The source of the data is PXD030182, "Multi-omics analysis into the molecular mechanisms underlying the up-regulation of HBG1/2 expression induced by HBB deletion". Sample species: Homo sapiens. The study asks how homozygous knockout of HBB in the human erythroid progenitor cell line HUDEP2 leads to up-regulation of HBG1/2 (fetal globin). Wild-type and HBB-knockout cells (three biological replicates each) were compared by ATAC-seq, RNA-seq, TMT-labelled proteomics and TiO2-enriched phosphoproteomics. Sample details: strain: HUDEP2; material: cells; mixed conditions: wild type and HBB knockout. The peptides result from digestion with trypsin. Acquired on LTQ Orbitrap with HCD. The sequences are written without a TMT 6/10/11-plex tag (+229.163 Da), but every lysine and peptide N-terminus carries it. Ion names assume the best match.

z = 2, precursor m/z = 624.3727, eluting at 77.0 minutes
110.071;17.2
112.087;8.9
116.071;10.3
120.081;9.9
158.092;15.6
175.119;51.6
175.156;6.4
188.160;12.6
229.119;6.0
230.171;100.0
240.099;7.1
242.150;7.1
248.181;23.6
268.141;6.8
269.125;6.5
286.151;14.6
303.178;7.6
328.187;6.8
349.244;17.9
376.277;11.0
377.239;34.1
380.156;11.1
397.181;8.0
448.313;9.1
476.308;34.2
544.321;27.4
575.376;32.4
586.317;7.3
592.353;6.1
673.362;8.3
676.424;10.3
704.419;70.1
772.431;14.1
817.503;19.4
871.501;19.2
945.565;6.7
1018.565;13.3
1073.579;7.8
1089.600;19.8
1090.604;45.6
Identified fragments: y1 = 175.119 | y2 = 303.178 | y4 = 544.321 | y5 = 673.362 | y6 = 772.431 | y7 = 871.501 | b1 = 377.239 | b2 = 476.308 | b3 = 575.376 | b4 = 704.419 | b5 = 817.503 | b6 = 945.565 | y1-NH3 = 158.092 | y2-NH3 = 286.151 | a1 = 349.244 | a2 = 448.313 | a4 = 676.424 | internal-VE = 229.119 | internal-LQ = 242.150 | internal-VVE = 328.187 | imm(R-NH3) = 112.087 | imm(F) = 120.081 | tag ion = 230.171
Possible sequences:
1) FVVELQQR - 0.99
Elemental formula: C54[13C]4H95N14[15N]O15
Theoretical neutral mass: 1246.7237 Da
Mass error: +5.8 ppm
Bonds covered: 7 of 7
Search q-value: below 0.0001
From protein: Mitotic spindle assembly checkpoint protein MAD1 (MAD1L1, Q9Y6D9)
Location: 337-344